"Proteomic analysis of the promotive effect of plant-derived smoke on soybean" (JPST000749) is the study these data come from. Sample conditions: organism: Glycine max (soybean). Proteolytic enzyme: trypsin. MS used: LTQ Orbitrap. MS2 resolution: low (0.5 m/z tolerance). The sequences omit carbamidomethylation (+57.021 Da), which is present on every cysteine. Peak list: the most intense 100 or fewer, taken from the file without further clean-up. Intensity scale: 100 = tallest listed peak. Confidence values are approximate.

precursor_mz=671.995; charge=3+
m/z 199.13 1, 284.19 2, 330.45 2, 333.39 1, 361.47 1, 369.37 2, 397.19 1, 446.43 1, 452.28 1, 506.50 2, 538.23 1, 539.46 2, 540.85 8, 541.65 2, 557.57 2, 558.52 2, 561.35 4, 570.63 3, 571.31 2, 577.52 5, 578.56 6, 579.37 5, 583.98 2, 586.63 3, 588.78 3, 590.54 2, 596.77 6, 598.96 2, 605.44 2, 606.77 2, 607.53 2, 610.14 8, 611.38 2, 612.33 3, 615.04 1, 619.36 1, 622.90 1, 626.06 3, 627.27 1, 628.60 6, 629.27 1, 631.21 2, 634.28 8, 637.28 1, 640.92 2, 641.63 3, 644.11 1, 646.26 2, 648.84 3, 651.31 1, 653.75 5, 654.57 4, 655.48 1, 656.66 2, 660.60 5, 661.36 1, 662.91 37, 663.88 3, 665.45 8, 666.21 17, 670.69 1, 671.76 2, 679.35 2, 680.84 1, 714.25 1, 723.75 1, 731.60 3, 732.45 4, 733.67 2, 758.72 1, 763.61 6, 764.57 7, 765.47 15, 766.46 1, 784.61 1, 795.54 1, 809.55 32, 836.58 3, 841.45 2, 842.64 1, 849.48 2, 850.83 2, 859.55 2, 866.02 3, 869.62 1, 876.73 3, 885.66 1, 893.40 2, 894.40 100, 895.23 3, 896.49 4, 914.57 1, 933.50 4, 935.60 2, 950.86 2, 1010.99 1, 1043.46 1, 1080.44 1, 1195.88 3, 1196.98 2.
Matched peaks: 894.40 is y(15)²⁺ | 662.91 is b(12)²⁺ | 809.55 is y(13)²⁺ | 666.21 is precursor-H2O³⁺ | 765.47 is y(12)²⁺ | 896.49 is y(7)-NH3 | 866.02 is y(14)²⁺ | 950.86 is y(16)²⁺
ID: LLGLSCDDVQSHNEWIK
How sure: almost certain, 99%
PTMs: only the fixed ones | Monoisotopic mass: 2012.9626 Da | Intensity explained: 47% | Bond coverage: 6 of 16 | Measured neutral mass: 2012.963 Da